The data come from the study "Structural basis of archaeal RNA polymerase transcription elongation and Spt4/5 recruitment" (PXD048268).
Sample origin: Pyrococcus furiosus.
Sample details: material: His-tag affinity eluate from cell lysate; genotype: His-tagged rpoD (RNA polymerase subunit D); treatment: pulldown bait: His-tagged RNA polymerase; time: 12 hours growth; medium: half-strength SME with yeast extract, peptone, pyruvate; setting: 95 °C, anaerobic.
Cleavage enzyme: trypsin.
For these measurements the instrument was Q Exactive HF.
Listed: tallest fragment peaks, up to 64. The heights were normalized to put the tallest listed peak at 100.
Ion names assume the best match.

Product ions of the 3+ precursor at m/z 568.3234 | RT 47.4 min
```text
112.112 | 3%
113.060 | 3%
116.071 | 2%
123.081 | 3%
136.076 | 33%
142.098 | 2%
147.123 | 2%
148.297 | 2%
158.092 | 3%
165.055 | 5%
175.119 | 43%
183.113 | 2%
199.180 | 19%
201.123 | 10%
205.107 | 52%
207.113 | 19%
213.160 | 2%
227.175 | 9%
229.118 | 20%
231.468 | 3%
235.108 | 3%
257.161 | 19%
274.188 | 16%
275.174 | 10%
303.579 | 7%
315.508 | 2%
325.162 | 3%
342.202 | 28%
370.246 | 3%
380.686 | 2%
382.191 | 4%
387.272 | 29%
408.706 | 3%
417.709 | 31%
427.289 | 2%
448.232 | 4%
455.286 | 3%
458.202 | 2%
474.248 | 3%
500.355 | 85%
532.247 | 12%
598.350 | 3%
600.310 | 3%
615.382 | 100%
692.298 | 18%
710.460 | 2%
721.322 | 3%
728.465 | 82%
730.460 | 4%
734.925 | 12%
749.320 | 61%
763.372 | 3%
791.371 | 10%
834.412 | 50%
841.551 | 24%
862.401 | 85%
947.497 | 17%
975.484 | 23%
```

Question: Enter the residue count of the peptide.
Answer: The peptide is 15 residues long.

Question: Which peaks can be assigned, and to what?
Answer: [(175.119, "y1 +R"), (274.188, "y2 +V"), (387.272, "y3 +I"), (500.355, "y4 +L"), (615.382, "y5 +D"), (728.465, "y6 +L"), (841.551, "y7 +I"), (734.925, "y13++"), (235.108, "b2 +AY"), (448.232, "b4 +GR"), (692.298, "b6 +ED"), (749.320, "b7 +G"), (862.401, "b8 +I"), (975.484, "b9 +I"), (158.092, "y1-NH3"), (257.161, "y2-NH3"), (370.246, "y3-NH3"), (598.350, "y5-NH3"), (710.460, "y6-H2O"), (207.113, "a2"), (721.322, "a7"), (834.412, "a8"), (947.497, "a9"), (199.180, "int. II-CO"), (201.123, "int. LD-CO"), (213.160, "int. IV"), (227.175, "int. II"), (229.118, "int. LD"), (342.202, "int. ILD"), (455.286, "int. IILD"), (458.202, "int. GRED"), (136.076, "immonium Y")]

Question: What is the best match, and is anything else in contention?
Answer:
* AYGREDGIILDLIVR (prob. 0.99)

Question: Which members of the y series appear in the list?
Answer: y1, y2, y3, y4, y5, y6, y7 and y13.